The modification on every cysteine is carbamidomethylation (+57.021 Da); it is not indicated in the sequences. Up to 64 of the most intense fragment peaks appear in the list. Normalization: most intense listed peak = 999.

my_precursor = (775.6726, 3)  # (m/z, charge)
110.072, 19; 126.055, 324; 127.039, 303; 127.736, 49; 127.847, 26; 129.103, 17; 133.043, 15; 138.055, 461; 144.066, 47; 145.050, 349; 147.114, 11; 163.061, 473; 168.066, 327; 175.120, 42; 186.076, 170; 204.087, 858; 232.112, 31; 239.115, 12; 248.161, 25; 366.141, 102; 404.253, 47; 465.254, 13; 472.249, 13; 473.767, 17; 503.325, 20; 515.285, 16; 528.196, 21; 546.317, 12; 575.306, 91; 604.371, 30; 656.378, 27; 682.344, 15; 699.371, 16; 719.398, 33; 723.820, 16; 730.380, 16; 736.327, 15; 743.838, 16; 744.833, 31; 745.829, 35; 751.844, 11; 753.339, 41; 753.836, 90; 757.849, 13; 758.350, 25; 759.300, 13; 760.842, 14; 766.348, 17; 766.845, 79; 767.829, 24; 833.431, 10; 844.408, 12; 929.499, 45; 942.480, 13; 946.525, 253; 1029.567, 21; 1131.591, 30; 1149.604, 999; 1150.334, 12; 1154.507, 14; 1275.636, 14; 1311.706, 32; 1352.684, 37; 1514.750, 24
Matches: {"LN[Glycan:HexNAc2Hex6]DTVGVTK": "very likely, 90%"}
Monoisotopic mass: 2323.9888 Da | Explained intensity: 60% | Cleavages seen: 6 of 8 | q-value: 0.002 | Source protein: Laminin subunit alpha-3 (LAMA3, Q16787) | Position in protein: 2750-2758 | Species: Homo sapiens | Precursor neutral mass: 2323.996 Da
Assignments:
ion	m/z
y1-H2O	129.10
oxonium HexNAc fragment	138.06
oxonium HexNAc fragment	144.07
y1	147.11
oxonium HexNAc-2H2O	168.07
oxonium HexNAc-H2O	186.08
oxonium HexNAc	204.09
y2	248.16
oxonium HexHexNAc	366.14
y4	404.25
Y0^2	473.77
y5	503.33
oxonium Hex2HexNAc	528.20
Y1^2	575.31
y6	604.37
b7-NH3	682.34
b7	699.37
y7	719.40
Y0	946.53
Y1	1149.60
Y2	1352.68
Y3	1514.75

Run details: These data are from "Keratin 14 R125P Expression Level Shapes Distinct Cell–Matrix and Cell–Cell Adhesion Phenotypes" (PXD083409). This one is from Homo sapiens. For digestion, trypsin was used. For these measurements the instrument was Q Exactive HF.